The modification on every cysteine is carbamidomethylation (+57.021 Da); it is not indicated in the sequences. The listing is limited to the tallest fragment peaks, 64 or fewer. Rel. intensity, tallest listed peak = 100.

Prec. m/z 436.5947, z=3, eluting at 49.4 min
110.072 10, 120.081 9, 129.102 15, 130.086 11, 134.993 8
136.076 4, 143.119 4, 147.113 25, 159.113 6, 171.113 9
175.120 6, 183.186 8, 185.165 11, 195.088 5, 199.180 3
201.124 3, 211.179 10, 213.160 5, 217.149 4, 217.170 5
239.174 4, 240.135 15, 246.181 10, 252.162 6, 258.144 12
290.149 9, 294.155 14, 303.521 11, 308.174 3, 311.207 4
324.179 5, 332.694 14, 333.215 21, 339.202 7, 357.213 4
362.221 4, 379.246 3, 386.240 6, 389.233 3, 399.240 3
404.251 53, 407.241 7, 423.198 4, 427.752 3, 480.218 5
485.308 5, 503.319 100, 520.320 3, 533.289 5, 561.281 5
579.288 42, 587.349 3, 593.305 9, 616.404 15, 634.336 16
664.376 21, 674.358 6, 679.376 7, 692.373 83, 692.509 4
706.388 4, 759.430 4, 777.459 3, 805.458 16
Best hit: VGHIGDLIVASVK
Assignment confidence: 99%
Modifications: none
Elemental formula: C59H102N16O17
Mass error: +1.1 ppm
Intensity explained: 76%
Bonds covered: 9 of 12
Observed mass: 1306.762 Da
Stretches of unproven order: V1-H3, G5-D6
Ions assigned:
110.072,immonium H
129.102,a2
130.086,y1-NH3
143.119,int. IG-CO
147.113,y1
171.113,int. IG
185.165,int. IV-CO
195.088,int. GH
213.160,int. IV
240.135,int. VAS-H2O
246.181,y2
252.162,y5++
258.144,int. VAS
290.149,b6++
294.155,b3
308.174,int. GHI
333.215,y3
357.213,int. VASV
379.246,a4
386.240,y4-H2O
389.233,b4-H2O
404.251,y4
407.241,b4
423.198,int. HIGD
485.308,y5-H2O
503.319,y5
561.281,b6-H2O
579.288,b6
616.404,y6
664.376,a7
674.358,b7-H2O
692.373,b7
777.459,a8
805.458,b8

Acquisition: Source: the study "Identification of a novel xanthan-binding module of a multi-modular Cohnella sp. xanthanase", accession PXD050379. The sample material stems from Cohnella sp. Proteins were digested with trypsin. Instrument: Q Exactive HF, HCD.